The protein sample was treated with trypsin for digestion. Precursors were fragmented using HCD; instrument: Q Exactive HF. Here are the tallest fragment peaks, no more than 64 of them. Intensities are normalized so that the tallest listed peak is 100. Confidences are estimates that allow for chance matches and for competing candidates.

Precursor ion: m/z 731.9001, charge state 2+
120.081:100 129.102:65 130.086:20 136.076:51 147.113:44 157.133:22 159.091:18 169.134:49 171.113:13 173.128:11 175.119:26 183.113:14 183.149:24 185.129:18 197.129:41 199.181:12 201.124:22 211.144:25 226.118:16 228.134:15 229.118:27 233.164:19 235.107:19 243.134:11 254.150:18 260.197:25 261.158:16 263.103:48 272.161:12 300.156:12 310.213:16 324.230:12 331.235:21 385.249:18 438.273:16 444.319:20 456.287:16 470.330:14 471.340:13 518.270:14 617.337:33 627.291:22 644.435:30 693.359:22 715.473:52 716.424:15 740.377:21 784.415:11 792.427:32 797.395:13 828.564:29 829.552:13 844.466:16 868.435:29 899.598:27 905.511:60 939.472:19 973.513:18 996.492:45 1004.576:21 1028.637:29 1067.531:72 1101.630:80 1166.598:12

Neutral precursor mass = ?
With 1.00728 as the proton mass, (m/z − 1.00728) × 2 = 1461.786 Da.

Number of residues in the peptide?
The peptide has 12 residues.

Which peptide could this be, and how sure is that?
1) FDVPVLVEEFLR (prob. 99%)

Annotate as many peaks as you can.
120.081  immonium F
175.119  y1+
235.107  a2+
263.103  b2+
310.213  internal PVL
693.359  y5+
792.427  y6+
905.511  y7+
1004.576  y8+
1101.630  y9+

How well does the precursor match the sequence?
Error -0.8 ppm vs. calculated m/z 731.9007.

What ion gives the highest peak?
Peak m/z 120.081 -> immonium F: the immonium ion of phenylalanine.